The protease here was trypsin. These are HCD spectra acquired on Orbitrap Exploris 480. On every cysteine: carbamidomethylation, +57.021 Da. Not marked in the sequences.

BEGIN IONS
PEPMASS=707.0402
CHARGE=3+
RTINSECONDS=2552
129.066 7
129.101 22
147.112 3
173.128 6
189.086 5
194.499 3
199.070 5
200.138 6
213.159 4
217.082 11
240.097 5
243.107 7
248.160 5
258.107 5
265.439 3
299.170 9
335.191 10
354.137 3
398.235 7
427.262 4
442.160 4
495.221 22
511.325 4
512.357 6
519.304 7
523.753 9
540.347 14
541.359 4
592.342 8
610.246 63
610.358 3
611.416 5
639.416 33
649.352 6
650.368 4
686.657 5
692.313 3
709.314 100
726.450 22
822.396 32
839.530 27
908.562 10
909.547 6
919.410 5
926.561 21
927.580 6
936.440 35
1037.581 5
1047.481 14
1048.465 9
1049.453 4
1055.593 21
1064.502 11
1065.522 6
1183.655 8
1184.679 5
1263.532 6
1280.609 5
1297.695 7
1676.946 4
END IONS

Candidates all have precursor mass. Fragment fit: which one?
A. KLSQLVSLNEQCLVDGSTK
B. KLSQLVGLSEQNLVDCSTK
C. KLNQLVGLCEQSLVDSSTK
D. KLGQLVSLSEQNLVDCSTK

The answer is D. The counts of b and y ions that match are 3 for A, 17 for B, 3 for C and 20 for D.

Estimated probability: 0.99
Peak identities: 147.11 y1; 248.16 y2; 335.19 y3; 495.22 y4; 610.25 y5; 709.31 y6; 822.40 y7; 936.44 y8; 1064.50 y9; 427.26 b4; 540.35 b5; 639.42 b6; 726.45 b7; 839.53 b8; 926.56 b9; 1055.59 b10; 1183.66 b11; 592.34 b11²⁺; 1297.70 b12; 649.35 b12²⁺; 129.10 y1-H2O; 919.41 y8-NH3; 1047.48 y9-NH3; 523.75 y9-H2O²⁺; 1263.53 y11-NH3; 1037.58 b10-H2O; 519.30 b10-H2O²⁺; 611.42 a6; 189.09 internal-ST; 199.07 internal-SE-H2O; 213.16 internal-LV; 217.08 internal-SE; 240.10 internal-EQ-H2O; 243.11 internal-QN; 258.11 internal-EQ; 299.17 internal-LGQ; 398.24 internal-GQLV